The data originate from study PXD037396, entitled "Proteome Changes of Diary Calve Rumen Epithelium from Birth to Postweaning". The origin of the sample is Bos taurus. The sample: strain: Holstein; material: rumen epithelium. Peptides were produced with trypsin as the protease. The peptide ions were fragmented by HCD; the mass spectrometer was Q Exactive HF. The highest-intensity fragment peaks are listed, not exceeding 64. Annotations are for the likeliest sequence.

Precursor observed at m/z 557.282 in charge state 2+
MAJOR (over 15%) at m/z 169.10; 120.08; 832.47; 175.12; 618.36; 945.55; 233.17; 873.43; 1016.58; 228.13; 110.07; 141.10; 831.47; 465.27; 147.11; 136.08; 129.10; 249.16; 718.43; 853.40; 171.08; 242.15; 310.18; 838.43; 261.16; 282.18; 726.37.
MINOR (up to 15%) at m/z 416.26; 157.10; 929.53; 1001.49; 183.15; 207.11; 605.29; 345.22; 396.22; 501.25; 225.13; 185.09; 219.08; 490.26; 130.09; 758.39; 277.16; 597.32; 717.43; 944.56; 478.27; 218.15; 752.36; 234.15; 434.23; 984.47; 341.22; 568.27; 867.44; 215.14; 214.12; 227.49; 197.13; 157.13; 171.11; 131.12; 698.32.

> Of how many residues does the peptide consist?
Residues: 10.

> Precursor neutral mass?
The calculation (m/z − 1.00728) × 2 returns 1112.549 Da.

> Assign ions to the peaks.
147.11 -> y1, 490.26 -> y5, 605.29 -> y6, 752.36 -> y7, 261.16 -> b2, 129.10 -> y1-H2O, 130.09 -> y1-NH3, 233.17 -> a2, 120.08 -> imm(F)

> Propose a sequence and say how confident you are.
{"FLTFDSAQGK": "99%"}

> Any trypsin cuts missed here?
No.

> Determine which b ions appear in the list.
b2.

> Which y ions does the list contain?
y1, y5, y6 and y7.